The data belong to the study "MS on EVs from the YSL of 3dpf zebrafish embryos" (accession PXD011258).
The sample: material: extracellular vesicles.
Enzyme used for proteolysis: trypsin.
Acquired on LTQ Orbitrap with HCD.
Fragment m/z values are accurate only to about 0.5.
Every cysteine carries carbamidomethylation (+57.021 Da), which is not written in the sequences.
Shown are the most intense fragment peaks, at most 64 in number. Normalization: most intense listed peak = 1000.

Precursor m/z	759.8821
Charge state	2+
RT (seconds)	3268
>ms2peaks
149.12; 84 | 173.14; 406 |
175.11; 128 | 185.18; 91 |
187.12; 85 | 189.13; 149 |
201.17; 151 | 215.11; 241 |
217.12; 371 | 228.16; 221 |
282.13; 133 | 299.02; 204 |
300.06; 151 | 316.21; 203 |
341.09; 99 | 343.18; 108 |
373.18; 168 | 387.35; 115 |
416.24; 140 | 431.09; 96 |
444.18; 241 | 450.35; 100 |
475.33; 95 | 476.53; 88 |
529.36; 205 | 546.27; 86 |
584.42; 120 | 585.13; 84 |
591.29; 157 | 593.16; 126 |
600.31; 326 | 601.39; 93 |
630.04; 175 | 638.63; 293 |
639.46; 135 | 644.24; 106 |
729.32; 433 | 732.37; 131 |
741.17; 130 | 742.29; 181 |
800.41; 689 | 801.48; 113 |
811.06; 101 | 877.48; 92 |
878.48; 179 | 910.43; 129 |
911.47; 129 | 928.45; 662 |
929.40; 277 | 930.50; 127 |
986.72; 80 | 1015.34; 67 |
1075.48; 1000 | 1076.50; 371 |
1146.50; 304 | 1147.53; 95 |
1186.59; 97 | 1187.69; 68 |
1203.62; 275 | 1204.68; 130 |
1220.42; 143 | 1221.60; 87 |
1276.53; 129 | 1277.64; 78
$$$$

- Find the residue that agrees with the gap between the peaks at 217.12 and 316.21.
  Gap: 99.09 | Match: valine (V) | Residue mass: 99.07

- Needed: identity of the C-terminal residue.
  Residue: alanine (A).

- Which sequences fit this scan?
  TDVQFQAEARPSVA (confidence 99%)

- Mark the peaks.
  y2	189.13
b2	217.12
b3	316.21
y4	373.18
a4	416.24
b4	444.18
y5	529.36
b5	591.29
y6	600.31
y6 isotope	601.39
y7	729.32
y8	800.41
y8 isotope	801.48
y9-H2O	910.43
y9-NH3	911.47
y9	928.45
y9 isotope	929.40
y10	1075.48
y10 isotope	1076.50
b10	1146.50
b10 isotope	1147.53
y11-NH3	1186.59
y11-NH3 isotope	1187.69
y11	1203.62
y11 isotope	1204.68

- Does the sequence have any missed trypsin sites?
  There are none.